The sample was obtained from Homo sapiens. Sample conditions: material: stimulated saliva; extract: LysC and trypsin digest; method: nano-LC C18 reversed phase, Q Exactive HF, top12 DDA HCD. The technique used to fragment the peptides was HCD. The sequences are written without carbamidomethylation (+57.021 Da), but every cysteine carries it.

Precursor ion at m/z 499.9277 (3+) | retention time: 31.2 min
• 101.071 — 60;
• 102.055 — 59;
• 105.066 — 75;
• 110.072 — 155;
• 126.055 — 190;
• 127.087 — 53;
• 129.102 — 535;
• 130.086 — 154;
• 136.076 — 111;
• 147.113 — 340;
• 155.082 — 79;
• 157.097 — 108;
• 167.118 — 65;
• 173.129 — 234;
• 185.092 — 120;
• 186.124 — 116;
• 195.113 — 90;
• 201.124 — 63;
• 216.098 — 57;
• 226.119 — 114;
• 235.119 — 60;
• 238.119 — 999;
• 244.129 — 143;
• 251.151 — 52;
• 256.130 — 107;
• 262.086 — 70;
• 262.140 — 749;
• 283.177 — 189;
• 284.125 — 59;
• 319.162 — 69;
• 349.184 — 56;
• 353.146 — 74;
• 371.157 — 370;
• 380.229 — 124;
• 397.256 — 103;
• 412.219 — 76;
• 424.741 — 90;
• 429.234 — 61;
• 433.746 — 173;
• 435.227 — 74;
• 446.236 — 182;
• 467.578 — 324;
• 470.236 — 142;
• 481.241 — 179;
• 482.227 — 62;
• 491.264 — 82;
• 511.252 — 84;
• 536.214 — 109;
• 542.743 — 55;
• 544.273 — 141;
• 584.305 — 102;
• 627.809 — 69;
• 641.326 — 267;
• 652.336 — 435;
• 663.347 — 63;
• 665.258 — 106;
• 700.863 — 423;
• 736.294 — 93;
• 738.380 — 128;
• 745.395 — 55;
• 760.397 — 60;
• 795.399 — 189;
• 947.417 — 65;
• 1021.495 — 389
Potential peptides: {"PPPGKPQ[+0.9840]GPPPQGDK": "confident, 99%"}
Modified residues: deamidation on Q7
Elemental formula: C67H104N18O21
Intensity explained: 51%
Assignments: immonium Q = 101.071, y1-H2O = 129.102, y1-NH3 = 130.086, y1 = 147.113, a2 = 167.118, b2 = 195.113, y2-H2O = 244.129, y2 = 262.140, int. PGK = 283.177, int. PQ[+0.9840]G = 284.125, y3 = 319.162, b4 = 349.184, int. PPGK = 380.229, int. GKPQ[+0.9840] = 412.219, b9++ = 429.234, y13+++ = 435.227, y14+++ = 467.578, y10++ = 511.252, y5 = 544.273, y6 = 641.326, y13++ = 652.336, y14++ = 700.863, y7 = 738.380, b8 = 760.397, y8 = 795.399, y10 = 1021.495